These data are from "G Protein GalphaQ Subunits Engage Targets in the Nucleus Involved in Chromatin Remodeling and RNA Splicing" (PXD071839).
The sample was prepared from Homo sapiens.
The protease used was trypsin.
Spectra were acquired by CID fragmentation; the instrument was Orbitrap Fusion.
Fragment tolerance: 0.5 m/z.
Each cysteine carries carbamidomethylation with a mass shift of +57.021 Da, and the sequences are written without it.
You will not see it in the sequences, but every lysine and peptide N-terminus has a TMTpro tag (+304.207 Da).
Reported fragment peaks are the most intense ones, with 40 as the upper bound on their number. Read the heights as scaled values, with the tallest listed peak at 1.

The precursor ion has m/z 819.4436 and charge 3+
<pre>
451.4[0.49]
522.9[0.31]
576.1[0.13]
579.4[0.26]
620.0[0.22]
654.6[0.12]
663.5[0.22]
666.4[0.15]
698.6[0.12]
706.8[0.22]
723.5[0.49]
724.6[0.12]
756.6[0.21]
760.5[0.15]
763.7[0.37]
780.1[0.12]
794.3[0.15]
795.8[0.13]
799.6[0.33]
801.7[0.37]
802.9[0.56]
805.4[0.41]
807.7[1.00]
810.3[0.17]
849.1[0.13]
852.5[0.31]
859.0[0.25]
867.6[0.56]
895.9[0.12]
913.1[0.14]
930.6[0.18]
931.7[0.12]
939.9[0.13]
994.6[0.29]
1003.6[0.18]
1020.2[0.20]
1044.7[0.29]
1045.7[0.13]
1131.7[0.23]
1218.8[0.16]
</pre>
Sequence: LGR(cit)QGNLSSSGNQEGSQK
Reliability: 85%
Could also be: another sequence or form, 15%
Molecular formula: C88[13C]14H172N28[15N]4O37
Calculated mass: 2455.2912 Da
Error: +7.2 ppm
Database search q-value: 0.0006
Neutral mass: 2455.309 Da
Fragment assignments:
451.4	y1
522.9	b7^2
579.4	y2
620.0	y9^2
654.6	y10-18^2
663.5	y10^2
666.4	y3
706.8	y11^2
723.5	y4
724.6	y4 isotope
760.5	b4
763.7	y12^2
799.6	b5-18
802.9	b13^2
849.1	y14^2
852.5	y5
867.6	b14^2
895.9	b15^2
913.1	y15^2
930.6	b16-18^2
939.9	b16^2
994.6	b17-18^2
1003.6	b17^2
1020.2	y17^2
1044.7	b7
1045.7	b7 isotope
1131.7	b8
1218.8	b9